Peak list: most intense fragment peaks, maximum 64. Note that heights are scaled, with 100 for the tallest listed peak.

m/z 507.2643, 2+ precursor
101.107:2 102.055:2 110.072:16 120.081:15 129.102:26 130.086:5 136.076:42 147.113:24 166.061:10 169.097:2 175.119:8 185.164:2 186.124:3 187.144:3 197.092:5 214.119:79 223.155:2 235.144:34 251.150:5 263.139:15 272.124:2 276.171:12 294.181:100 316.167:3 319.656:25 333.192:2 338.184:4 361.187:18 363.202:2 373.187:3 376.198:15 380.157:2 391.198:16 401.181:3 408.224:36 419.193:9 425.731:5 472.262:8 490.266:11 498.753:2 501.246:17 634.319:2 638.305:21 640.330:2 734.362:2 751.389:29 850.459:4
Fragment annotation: 110.07 is imm. H, 136.08 is imm. Y, 175.12 is y1, 235.14 is a2, 263.14 is b2, 319.66 is y4(2+), 338.18 is y2, 376.20 is y5(2+), 425.73 is y6(2+), 498.75 is parent-17(2+), 501.25 is y3, 638.31 is y4, 734.36 is y5-17, 751.39 is y5, 850.46 is y6
Matches:
* YVLHYYR (almost certain, 99%)
Formula: C50H68N12O11 | Share of listed intensity explained: 36% | Bonds covered: 6 of 6 | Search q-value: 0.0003 | Protein: Potassium voltage-gated channel subfamily V member 1 (Kcnv1, Q8BZN2) | Protein positions: 115-121 | Species: Mus musculus | Stretches of unproven order: none

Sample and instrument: Origin (species): Mus musculus. The digest was prepared with trypsin. Run on Q Exactive.